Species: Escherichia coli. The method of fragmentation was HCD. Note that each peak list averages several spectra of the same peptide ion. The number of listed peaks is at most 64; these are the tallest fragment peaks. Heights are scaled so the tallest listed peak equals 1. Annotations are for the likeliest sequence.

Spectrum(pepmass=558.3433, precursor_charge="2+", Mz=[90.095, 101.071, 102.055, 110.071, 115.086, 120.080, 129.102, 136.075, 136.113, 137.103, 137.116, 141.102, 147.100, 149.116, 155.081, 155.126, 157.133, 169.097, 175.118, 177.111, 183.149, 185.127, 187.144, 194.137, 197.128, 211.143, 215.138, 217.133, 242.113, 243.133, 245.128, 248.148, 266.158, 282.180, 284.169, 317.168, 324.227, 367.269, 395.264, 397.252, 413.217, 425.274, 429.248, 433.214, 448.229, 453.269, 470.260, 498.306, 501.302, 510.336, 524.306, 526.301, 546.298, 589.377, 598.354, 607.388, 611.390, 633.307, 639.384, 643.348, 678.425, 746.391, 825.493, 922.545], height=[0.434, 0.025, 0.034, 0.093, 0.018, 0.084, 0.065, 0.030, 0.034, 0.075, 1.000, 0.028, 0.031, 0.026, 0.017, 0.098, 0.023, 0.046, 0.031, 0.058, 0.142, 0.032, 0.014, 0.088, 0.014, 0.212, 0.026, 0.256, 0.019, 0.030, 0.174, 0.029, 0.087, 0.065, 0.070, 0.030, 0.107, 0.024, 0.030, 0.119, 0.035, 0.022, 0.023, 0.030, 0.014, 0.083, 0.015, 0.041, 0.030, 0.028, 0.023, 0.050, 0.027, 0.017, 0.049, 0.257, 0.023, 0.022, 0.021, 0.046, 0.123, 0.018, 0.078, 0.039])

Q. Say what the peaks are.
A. y1 at 155.126; y2 at 284.169; y3 at 397.252; y4 at 510.336; y5 at 607.388; y6 at 678.425; y7 at 825.493; y8 at 922.545; b2 at 194.137; y1-H2O at 137.116; y2-H2O at 266.158; y5-H2O at 589.377; b2-NH3 at 177.111; int APL at 282.180; int PLL at 324.227; int APLL at 395.264; int PFAP at 413.217; int FAPL at 429.248; int PLLE at 453.269; int PFAPL at 526.301; int PFAPLL at 639.384; immonium E at 102.055; immonium F at 120.080

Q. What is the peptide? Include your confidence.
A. GK(+8.01)PFAPLLEK(+8.01)
Confidence in the match: 99%

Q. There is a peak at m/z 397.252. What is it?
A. The signal at m/z 397.252 corresponds to y3, namely the last 3 residues (LEK), charge 1+.

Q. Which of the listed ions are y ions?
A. y1, y2, y3, y4, y5, y6, y7 and y8.

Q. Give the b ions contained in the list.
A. b2.

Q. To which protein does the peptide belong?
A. Large ribosomal subunit protein uL2 (rplB, P60422), residues 27 to 36.